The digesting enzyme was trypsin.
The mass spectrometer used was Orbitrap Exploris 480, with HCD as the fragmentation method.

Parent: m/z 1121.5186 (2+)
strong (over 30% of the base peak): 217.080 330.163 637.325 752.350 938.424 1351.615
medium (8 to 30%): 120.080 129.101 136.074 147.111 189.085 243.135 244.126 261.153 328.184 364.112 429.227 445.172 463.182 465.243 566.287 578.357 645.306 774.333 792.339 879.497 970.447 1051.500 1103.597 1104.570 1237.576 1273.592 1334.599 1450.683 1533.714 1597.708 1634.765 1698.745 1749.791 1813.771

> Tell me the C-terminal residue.
Lysine (K).

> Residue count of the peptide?
Number of residues: 20.

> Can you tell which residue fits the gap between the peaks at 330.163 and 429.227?
The gap comes to 99.064. The residue that fits is valine (V), residue mass 99.068.

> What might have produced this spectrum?
#1 SELVDTM[+15.9949]VNDALWDATGFNK, high, 99%

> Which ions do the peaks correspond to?
147.111 [y1] | 261.153 [y2] | 465.243 [y4] | 566.287 [y5] | 637.325 [y6] | 752.350 [y7] | 938.424 [y8] | 1051.500 [y9] | 1237.576 [y11] | 1351.615 [y12] | 1450.683 [y13] | 1597.708 [y14] | 1698.745 [y15] | 1813.771 [y16] | 217.080 [b2] | 330.163 [b3] | 429.227 [b4] | 645.306 [b6] | 792.339 [b7] | 129.101 [y1-H2O] | 244.126 [y2-NH3] | 1334.599 [y12-NH3] | 1533.714 [y14-CH4SO] | 1634.765 [y15-CH4SO] | 1749.791 [y16-CH4SO] | 774.333 [b7-H2O] | 189.085 [a2] | 328.184 [int(LVD)] | 364.112 [int(DTM[+15.9949])] | 463.182 [int(VDTM[+15.9949])] | 120.080 [immonium F]

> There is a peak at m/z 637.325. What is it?
That peak, m/z 637.325, is y6: the last 6 residues (ATGFNK), charge 1+.

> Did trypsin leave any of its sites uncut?
Zero missed sites.

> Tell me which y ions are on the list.
y1, y2, y4, y5, y6, y7, y8, y9, y11, y12, y13, y14, y15 and y16.

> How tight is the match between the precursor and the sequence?
Since the calculated m/z is 1121.5203, the error works out to -1.5 ppm.